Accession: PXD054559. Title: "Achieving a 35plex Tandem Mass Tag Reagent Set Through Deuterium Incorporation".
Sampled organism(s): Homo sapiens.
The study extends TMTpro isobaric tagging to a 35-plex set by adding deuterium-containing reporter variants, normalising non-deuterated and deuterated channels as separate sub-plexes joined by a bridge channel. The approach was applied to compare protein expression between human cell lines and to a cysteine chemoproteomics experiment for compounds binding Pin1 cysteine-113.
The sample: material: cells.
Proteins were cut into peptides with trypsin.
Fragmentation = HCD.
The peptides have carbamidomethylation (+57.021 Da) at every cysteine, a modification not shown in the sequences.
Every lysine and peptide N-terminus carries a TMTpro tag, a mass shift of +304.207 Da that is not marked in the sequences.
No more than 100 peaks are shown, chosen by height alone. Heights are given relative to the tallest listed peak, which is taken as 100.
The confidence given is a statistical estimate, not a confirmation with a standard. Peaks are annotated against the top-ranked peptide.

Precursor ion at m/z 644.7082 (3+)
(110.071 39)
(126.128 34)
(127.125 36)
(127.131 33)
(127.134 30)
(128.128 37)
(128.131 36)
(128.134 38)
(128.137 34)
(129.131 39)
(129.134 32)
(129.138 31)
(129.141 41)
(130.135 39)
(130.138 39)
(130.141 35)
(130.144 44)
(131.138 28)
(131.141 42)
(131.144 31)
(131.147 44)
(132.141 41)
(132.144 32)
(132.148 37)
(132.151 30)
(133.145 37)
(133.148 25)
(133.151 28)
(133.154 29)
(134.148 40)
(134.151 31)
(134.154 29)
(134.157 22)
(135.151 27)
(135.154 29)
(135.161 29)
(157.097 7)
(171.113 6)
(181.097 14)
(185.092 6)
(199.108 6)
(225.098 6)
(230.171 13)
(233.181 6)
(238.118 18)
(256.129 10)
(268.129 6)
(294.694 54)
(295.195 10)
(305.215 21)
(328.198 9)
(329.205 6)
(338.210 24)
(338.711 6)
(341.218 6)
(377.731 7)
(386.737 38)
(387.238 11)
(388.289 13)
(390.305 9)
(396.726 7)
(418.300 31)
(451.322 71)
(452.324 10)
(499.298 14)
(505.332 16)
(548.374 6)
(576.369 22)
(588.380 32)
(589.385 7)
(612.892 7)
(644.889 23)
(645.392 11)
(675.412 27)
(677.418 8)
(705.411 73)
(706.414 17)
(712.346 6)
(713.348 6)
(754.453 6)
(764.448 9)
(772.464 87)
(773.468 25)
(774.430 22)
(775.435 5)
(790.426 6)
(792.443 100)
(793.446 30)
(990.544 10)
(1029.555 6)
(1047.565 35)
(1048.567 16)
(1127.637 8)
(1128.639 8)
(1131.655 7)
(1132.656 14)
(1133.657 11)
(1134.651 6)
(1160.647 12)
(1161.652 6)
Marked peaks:
  792.443 b5
  772.464 y4
  705.411 b4
  451.322 y1
  294.694 y2^2
  130.144 tag reporter
  131.147 tag reporter
  131.141 tag reporter
  129.141 tag reporter
  132.141 tag reporter
  134.148 tag reporter
  129.131 tag reporter
  130.135 tag reporter
  110.071 immonium H
  130.138 tag reporter
  386.737 y4^2
  128.134 tag reporter
  132.148 tag reporter
  128.128 tag reporter
  133.145 tag reporter
  127.125 tag reporter
  128.131 tag reporter
  130.141 tag reporter
  1047.565 b8
  128.137 tag reporter
  126.128 tag reporter
  127.131 tag reporter
  132.144 tag reporter
  129.134 tag reporter
  588.380 y2
  418.300 b1
  134.151 tag reporter
  129.138 tag reporter
  131.144 tag reporter
  127.134 tag reporter
  793.446 b5 M+1
  132.151 tag reporter
  135.154 tag reporter
  134.154 tag reporter
  135.161 tag reporter
  133.154 tag reporter
  133.151 tag reporter
  131.138 tag reporter
  135.151 tag reporter
  675.412 y3
  133.148 tag reporter
  773.468 y4 M+1
  338.210 y3^2
  576.369 b3
  774.430 b5-18
  134.157 tag reporter
  305.215 intact tag
  238.118 int. PTG-18
  706.414 b4 M+1
  505.332 b2
  1048.567 b8 M+1
  181.097 int. PT-18
  1132.656 a9
  1160.647 b9
  1133.657 a9 M+1
  387.238 y4^2 M+1
  295.195 y2^2 M+1
  452.324 y1 M+1
  256.129 int. PTG
  990.544 b7
  390.305 a1
  764.448 a5
  677.418 a4
  157.097 int. SP-28
  377.731 y4-18^2
  589.385 y2 M+1
  1029.555 b8-18
  1134.651 a9 M+2
  199.108 int. PT
  171.113 int. GL
  1161.652 b9 M+1
  754.453 y4-18
  548.374 a3
  338.711 y3^2 M+1
  185.092 int. SP
  225.098 int. SH
  329.205 y3-18^2
  775.435 b5-18 M+1
Possible sequences:
  ISAESPTGLPSHK (prob. 99%)
Molecular formula: C73[13C]14H144N18[15N]4O26 | Bond coverage: 11 of 12 | Protein's organism: Homo sapiens | Observed mass: 1931.103 Da | Order not fixed by the main ion series: P6-T7